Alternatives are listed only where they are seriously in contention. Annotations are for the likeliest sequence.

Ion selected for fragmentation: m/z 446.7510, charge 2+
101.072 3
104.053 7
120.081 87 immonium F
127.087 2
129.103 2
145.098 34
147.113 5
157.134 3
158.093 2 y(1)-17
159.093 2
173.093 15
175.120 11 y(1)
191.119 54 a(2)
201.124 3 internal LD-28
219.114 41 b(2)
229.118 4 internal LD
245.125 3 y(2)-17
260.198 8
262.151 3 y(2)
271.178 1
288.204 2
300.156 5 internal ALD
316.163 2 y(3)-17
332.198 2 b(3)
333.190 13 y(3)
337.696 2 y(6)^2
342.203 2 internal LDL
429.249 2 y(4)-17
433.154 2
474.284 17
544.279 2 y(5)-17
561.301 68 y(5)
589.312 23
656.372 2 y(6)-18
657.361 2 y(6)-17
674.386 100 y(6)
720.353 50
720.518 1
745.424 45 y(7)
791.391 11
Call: FALDLASR (confident)
Modifications: none | Formula: C40H65N11O12 | Calculated monoisotopic mass: 891.4814 Da | Precursor error: +6.7 ppm | Matched intensity: 71% | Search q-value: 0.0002 | Taxon: Nitratidesulfovibrio vulgaris | Measured neutral mass: 891.487 Da | Residues whose order the peaks leave open: D4-L5
Probably co-isolated: TAMDWIR (2+), giving 173.093 b(2) | 288.204 y(2) | 474.284 y(3) | 589.312 y(4) | 720.353 y(5) | 791.391 y(6)

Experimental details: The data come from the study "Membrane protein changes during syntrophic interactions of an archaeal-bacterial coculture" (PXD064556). The study's record names Nitratidesulfovibrio vulgaris str. Hildenborough and Methanococcus maripaludis S2. Experimental condition: material: whole cells; medium: CCMA medium, anaerobic, 37 °C; time: stationary phase. Digestion: trypsin. Instrument used: Orbitrap Exploris 480. Fragmentation used: HCD.